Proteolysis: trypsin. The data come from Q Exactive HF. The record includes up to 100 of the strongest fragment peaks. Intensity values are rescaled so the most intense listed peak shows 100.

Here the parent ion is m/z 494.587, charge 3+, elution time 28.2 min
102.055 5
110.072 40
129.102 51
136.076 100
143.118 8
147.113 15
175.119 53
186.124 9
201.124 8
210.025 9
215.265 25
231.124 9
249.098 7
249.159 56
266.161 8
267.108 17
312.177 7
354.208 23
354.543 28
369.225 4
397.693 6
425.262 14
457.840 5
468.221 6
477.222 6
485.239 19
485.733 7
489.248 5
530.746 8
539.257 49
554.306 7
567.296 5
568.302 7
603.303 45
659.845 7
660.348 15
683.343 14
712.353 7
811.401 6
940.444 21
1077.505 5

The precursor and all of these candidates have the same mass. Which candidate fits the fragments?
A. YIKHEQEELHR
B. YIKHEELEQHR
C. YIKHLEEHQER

A, peptide YIKHEQEELHR. Matched b and y fragment ions: 11 for A, 8 for B and 6 for C.

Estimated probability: 99%
Peaks accounted for: 175.119 y1 | 312.177 y2 | 425.262 y3 | 554.306 y4 | 683.343 y5 | 811.401 y6 | 940.444 y7 | 1077.505 y8 | 539.257 y8 2+ | 603.303 y9 2+ | 659.845 y10 2+ | 397.693 y6-NH3 2+ | 530.746 y8-NH3 2+ | 249.159 a2 | 249.098 int. HE-H2O | 266.161 int. KH | 267.108 int. HE | 102.055 immonium E | 110.072 immonium H | 136.076 immonium Y